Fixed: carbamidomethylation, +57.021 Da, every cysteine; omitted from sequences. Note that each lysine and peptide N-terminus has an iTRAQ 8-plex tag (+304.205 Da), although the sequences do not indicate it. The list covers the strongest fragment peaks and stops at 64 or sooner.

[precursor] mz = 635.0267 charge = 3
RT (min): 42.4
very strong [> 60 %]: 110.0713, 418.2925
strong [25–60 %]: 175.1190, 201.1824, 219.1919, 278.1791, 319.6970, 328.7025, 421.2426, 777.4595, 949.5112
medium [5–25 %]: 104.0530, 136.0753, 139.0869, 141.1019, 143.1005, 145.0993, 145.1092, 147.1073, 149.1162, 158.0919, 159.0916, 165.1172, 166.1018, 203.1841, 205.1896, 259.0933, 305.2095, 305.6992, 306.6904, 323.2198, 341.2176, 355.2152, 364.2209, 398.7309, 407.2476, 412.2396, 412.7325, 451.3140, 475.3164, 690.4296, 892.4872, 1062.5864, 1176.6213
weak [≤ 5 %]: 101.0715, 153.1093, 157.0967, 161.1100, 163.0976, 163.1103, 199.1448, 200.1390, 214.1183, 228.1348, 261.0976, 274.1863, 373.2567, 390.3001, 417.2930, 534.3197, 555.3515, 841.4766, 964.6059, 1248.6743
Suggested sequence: LHTANLGDSGFLVVR
Certainty: 0.99
Next best: none close
Precursor mass error: -2.5 ppm
Intensity explained: 58%
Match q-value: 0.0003
Measured neutral mass: 1902.058 Da
Labelled peaks:
| m/z | ion |
|---|---|
| 175.1190 | y1 |
| 274.1863 | y2 |
| 373.2567 | y3 |
| 690.4296 | y6 |
| 777.4595 | y7 |
| 892.4872 | y8 |
| 949.5112 | y9 |
| 1062.5864 | y10 |
| 1176.6213 | y11 |
| 418.2925 | b1 |
| 555.3515 | b2 |
| 278.1791 | b2++ |
| 328.7025 | b3++ |
| 364.2209 | b4++ |
| 841.4766 | b5 |
| 421.2426 | b5++ |
| 158.0919 | y1-NH3 |
| 319.6970 | b3-H2O++ |
| 355.2152 | b4-H2O++ |
| 412.2396 | b5-H2O++ |
| 412.7325 | b5-NH3++ |
| 390.3001 | a1 |
| 199.1448 | int. VV |
| 200.1390 | int. NL-CO |
| 228.1348 | int. NL |
| 110.0713 | imm(H) |
| 305.2095 | intact tag |

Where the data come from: Proteins were cut into peptides with trypsin. Spectrometer: Q Exactive.